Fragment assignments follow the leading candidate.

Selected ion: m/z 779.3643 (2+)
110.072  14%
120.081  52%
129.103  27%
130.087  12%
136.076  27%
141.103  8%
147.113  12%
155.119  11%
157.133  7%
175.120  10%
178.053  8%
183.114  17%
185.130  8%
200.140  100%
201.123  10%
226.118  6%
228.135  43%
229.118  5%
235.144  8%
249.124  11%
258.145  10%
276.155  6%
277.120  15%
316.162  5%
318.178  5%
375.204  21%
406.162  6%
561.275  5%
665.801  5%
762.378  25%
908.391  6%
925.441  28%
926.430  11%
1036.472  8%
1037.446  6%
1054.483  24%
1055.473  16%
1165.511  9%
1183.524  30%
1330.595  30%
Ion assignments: 147.113 (y1 +K), 276.155 (y2 +E), 762.378 (y7), 925.441 (y8 +Y), 1054.483 (y9 +E), 1183.524 (y10 +E), 1330.595 (y11 +F), 665.801 (y11 2+), 228.135 (b2 +NL), 375.204 (b3 +F), 129.103 (y1-H2O), 130.087 (y1-NH3), 258.145 (y2-H2O), 1036.472 (y9-H2O), 1165.511 (y10-H2O), 200.140 (a2), 249.124 (internal FE-CO), 277.120 (internal FE), 406.162 (internal FEE), 120.081 (immonium F), 136.076 (immonium Y)
Best match: NLFEEYGGRSEEK
Match confidence: 0.99
Mods: none; Calculated monoisotopic mass: 1556.7107 Da; Intensity explained: 75%; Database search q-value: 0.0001; Protein match: Putative PQQ biosynthesis protein C (pqqC, Q1PYI1); Taxon: Kuenenia stuttgartiensis

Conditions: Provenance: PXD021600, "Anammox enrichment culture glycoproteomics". Organisms in this study: Candidatus Kuenenia stuttgartensis and Candidatus Brocadia sapporoensis. Experimental condition: material: enrichment culture biomass. The protease here was trypsin. These are HCD spectra acquired on Q Exactive.